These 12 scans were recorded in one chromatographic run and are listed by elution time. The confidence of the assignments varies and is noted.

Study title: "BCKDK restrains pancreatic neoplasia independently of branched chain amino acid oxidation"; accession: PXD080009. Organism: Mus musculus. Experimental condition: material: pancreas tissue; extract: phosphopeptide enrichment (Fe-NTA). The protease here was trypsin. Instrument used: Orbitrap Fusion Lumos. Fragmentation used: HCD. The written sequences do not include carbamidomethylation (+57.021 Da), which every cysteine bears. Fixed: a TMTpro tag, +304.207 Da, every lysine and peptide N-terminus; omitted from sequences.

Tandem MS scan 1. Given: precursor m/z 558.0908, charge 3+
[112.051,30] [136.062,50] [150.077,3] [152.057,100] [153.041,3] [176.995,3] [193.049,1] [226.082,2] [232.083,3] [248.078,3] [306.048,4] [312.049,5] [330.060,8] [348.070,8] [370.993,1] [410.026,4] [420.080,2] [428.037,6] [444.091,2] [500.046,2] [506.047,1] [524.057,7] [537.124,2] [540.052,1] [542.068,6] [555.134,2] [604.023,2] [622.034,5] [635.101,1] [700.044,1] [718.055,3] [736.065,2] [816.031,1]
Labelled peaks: none made
Assignment: none found

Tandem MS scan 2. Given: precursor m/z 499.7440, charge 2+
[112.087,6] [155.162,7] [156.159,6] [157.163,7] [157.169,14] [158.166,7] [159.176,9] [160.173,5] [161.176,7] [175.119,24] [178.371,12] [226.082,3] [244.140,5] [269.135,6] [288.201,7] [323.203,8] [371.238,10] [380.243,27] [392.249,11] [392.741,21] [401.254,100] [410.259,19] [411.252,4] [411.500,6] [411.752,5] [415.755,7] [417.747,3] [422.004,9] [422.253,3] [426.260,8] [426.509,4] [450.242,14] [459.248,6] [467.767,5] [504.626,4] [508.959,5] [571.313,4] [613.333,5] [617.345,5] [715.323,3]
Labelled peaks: none made
Assignment: no confident match

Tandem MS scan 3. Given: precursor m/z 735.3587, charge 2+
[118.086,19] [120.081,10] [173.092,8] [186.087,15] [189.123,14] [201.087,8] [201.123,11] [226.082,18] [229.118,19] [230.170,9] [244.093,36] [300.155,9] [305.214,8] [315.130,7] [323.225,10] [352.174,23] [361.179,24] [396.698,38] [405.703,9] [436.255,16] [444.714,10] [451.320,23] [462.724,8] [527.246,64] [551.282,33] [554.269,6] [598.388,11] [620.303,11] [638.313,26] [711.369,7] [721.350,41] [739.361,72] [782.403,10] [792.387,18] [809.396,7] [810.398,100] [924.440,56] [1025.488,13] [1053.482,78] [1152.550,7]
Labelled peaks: [(809.40, "y9"), (1053.48, "b6"), (305.21, "cleaved tag")]
Assignment: LY(ph)ATGYGAGGR (confidence 35%)

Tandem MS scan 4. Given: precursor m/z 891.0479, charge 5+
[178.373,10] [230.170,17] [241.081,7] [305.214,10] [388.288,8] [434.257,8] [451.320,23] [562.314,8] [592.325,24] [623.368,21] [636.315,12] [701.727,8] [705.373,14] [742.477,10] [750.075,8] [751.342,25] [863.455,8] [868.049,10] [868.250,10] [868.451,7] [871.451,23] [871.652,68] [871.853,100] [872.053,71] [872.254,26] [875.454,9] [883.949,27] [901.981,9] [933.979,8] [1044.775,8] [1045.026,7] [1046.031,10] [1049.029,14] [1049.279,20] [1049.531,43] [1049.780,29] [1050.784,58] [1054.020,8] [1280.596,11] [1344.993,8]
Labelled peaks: none made
Assignment: no confident match

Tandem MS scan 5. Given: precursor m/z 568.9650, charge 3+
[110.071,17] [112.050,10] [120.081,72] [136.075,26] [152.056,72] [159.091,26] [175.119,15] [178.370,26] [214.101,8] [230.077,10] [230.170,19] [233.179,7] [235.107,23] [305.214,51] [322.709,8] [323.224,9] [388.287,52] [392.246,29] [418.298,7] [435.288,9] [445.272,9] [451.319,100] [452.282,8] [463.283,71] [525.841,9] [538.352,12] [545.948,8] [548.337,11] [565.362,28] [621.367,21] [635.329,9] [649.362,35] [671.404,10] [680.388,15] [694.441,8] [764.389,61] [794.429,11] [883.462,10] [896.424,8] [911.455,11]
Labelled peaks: none made
Assignment: unknown

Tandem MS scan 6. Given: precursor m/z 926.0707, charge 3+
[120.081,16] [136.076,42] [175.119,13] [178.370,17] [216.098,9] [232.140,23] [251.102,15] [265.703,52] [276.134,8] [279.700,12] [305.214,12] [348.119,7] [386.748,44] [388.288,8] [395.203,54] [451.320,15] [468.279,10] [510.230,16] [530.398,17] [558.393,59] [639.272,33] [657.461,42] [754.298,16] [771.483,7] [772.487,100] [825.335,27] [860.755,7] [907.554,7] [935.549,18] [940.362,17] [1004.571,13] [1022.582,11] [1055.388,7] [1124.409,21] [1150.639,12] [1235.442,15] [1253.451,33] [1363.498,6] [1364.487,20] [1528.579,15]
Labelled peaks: none made
Assignment: unidentified

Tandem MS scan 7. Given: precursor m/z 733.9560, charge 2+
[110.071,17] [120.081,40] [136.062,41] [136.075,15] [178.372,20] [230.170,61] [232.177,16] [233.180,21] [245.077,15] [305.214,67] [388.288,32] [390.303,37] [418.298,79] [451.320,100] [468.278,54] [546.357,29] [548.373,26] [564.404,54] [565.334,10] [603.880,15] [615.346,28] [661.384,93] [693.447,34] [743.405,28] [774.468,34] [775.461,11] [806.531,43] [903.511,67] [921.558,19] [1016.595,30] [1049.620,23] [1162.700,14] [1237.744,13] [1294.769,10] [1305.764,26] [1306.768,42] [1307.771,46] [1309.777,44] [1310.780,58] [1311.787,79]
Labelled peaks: [(451.32, "y1"), (564.40, "y2"), (693.45, "y3"), (806.53, "y4"), (921.56, "y5"), (1049.62, "y6"), (418.30, "b1"), (546.36, "b2"), (661.38, "b3"), (774.47, "b4"), (903.51, "b5"), (1016.60, "b6"), (390.30, "a1"), (305.21, "cleaved tag")]
Assignment: LQDLELK (confidence 90%)

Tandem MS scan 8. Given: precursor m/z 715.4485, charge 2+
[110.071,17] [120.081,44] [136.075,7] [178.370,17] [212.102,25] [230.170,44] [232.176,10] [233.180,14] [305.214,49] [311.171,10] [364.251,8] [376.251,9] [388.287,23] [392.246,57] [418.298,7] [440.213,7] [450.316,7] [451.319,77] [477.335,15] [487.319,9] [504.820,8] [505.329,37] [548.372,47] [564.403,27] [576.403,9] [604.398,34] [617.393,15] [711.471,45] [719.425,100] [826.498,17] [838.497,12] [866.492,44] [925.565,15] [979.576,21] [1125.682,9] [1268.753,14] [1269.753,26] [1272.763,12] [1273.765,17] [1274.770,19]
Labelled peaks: [(451.32, "y1"), (564.40, "y2"), (711.47, "y3"), (826.50, "y4"), (925.57, "y5"), (392.25, "b1"), (505.33, "b2"), (604.40, "b3"), (719.43, "b4"), (866.49, "b5"), (979.58, "b6"), (487.32, "b2-18"), (364.25, "a1"), (477.34, "a2"), (576.40, "a3"), (838.50, "a5"), (120.08, "immonium F"), (305.21, "cleaved tag")]
Assignment: SIVDFIK (confidence 85%)

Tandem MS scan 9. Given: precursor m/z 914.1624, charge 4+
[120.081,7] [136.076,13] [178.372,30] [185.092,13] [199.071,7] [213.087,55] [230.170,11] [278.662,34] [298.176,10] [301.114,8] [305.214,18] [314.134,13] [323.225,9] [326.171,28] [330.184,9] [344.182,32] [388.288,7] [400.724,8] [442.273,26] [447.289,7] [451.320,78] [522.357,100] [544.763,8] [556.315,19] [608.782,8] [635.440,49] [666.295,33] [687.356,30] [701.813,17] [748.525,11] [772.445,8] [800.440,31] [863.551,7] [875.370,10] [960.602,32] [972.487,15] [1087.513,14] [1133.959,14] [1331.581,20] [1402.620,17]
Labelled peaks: none made
Assignment: no confident match

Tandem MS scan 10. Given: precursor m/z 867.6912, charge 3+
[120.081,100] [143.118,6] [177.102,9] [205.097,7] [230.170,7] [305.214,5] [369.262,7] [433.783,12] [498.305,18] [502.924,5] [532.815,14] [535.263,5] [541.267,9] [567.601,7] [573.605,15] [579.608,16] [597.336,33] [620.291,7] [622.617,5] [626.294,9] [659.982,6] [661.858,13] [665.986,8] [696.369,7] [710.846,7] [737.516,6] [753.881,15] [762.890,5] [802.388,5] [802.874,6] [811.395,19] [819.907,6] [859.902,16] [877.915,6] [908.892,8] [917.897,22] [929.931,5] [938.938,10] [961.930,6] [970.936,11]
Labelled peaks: none made
Assignment: no reliable match

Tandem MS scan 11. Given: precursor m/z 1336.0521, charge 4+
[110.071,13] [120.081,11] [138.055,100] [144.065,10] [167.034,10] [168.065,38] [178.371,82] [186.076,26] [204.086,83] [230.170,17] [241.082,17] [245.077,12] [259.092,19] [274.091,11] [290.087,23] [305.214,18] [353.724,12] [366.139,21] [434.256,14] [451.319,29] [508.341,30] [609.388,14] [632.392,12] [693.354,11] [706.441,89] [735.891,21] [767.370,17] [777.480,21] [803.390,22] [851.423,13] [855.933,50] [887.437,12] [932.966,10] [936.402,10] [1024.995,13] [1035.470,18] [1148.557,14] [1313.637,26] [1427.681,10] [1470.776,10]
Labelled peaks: none made
Assignment: not identified

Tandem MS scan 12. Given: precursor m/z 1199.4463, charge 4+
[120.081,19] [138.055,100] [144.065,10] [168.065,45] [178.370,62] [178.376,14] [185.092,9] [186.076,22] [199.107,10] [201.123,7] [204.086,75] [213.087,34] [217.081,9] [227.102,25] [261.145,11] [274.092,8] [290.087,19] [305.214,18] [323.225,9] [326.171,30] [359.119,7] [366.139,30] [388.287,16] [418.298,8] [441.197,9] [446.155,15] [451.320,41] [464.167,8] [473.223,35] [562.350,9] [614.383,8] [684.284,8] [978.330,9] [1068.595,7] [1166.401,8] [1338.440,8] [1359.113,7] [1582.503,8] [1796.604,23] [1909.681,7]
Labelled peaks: none made
Assignment: unassigned